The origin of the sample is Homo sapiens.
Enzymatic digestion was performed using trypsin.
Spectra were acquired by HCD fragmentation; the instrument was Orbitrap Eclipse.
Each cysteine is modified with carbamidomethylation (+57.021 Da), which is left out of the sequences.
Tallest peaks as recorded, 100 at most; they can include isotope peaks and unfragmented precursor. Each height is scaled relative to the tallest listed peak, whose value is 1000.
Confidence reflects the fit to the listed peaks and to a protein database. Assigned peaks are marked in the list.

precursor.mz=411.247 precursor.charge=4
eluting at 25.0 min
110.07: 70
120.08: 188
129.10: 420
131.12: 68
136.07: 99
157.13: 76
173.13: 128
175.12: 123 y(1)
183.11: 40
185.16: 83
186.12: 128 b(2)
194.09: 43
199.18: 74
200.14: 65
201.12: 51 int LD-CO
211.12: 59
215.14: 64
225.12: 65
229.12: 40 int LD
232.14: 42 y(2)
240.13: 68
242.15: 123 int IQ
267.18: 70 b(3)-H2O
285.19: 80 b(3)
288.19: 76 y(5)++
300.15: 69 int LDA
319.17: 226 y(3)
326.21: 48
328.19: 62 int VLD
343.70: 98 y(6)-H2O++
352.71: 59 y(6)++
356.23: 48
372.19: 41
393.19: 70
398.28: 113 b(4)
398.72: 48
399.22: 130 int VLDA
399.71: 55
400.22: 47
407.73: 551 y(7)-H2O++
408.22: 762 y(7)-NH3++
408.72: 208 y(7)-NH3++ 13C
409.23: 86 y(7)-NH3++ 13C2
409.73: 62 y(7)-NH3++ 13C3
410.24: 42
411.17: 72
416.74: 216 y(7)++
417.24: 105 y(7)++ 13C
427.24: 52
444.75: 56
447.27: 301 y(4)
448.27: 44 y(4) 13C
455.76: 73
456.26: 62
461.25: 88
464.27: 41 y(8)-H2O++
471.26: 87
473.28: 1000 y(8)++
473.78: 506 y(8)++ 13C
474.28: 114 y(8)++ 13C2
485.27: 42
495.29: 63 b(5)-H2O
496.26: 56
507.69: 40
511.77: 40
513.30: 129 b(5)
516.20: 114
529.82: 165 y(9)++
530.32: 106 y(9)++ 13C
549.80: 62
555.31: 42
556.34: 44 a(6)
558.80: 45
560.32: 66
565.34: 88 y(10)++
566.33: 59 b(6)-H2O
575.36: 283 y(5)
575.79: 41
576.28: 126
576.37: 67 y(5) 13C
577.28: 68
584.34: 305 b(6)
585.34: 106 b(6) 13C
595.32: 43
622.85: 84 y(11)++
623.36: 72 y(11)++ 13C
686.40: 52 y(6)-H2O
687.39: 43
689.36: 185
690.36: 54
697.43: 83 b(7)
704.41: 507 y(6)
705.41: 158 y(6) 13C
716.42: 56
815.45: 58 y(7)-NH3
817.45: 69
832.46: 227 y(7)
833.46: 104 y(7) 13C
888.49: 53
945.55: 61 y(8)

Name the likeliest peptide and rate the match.
GKVLDAIIQEKKSGR 99%

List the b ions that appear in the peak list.
b2, b3, b4, b5, b6 and b7.

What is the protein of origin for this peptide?
Structural maintenance of chromosomes protein 4 (SMC4, Q9NTJ3), residues 597 to 611.

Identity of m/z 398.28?
The identity of the m/z 398.28 peak is b(4): the first 4 residues (GKVL), charge 1+.